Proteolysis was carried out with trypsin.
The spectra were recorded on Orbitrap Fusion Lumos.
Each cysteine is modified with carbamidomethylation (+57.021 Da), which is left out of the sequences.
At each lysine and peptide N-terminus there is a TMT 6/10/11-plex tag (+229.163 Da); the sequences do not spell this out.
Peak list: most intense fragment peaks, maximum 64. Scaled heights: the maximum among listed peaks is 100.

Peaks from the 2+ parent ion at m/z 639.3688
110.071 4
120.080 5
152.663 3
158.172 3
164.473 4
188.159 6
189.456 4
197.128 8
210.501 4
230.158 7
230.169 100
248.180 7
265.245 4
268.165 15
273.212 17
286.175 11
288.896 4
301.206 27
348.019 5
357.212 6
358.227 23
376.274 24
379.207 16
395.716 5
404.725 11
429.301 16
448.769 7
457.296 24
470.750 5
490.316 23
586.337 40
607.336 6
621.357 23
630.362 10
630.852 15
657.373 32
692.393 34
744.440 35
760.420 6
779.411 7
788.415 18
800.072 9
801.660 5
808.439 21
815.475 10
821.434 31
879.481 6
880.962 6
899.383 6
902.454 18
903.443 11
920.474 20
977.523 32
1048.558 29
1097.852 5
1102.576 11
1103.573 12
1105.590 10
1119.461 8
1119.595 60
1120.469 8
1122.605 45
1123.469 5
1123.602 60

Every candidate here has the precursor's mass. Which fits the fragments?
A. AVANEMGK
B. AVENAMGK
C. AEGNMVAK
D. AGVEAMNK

Which one? D, AGVEAMNK. Number of matched b and y ions: 4 for A, 4 for B, 4 for C and 13 for D.

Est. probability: 99%
Fragment ions: 230.17 = cleaved tag, 273.21 = a1, 301.21 = b1, 358.23 = b2, 376.27 = y1, 429.30 = a3, 457.30 = b3, 490.32 = y2, 586.34 = b4, 621.36 = y3, 630.36 = precursor-H2O 2+, 630.85 = precursor-NH3 2+, 657.37 = b5, 692.39 = y4, 760.42 = a6, 788.42 = b6, 821.43 = y5, 902.45 = b7, 977.52 = y7